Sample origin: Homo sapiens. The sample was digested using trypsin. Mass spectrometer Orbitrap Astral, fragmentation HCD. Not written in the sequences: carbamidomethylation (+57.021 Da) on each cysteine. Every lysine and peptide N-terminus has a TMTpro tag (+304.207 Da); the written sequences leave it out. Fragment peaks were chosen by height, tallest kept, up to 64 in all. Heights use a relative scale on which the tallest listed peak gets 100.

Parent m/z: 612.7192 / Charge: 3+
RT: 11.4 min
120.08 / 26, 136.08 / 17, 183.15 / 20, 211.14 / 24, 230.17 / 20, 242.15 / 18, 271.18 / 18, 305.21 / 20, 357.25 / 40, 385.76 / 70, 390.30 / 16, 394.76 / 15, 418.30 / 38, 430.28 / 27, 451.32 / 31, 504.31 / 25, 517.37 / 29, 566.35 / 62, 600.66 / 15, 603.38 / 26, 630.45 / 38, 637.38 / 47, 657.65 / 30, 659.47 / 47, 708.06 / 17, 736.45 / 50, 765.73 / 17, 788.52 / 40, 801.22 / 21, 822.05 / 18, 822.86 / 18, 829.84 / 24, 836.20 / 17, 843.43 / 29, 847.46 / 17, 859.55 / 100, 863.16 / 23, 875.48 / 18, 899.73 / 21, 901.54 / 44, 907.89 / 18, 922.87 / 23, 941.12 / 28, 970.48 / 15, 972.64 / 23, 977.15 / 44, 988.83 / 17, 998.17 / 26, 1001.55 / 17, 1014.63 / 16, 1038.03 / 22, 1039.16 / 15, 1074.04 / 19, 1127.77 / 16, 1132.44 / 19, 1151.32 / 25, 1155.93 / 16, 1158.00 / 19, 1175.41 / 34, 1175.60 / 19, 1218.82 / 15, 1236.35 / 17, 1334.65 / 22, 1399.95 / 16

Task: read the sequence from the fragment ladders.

The neutral mass calculated from the precursor m/z 612.7192 and charge 3+ is 1835.136 Da.

Series: y; read from: C-terminus; start: water plus a proton (19.018):
y1 451.32: +432.30 = K(+304.21)
y2 566.35: +115.03 = D
y3 637.38: +71.03 = A
y4 736.45: +99.07 = V
Gap from the last y ion to MH+: 1099.69 = a gap, left open

The b series is read from the N-terminus and starts from a proton (1.007):
b1 418.30: +417.29 = L/I with the terminal +304.21
b2 517.37: +99.07 = V
b3 630.45: +113.08 = L/I
b5 788.52: +158.07 = a gap that fits A + S, or G + T (order open)
b6 859.55: +71.03 = A
b7 972.64: +113.09 = L/I

b 972.64 plus y 736.45 differs from the neutral mass plus two protons by 128.06 = Q

Combined: LVL<gap 158.07>ALQVADK. These steps give only the mass of each gap. Read L as L or I.

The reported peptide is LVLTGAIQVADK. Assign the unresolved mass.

TG weighs 158.069, for the gap of 158.07.
Calculated mass 1835.138 Da; observed 1835.136 Da.

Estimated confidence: 0.99
Identified fragments:
y1 451.32
y2 566.35
y3 637.38
y4 736.45
b1 418.30
b2 517.37
b3 630.45
b5 788.52
b6 859.55
b7 972.64
a1 390.30
GAI internal 242.15
tag ion 305.21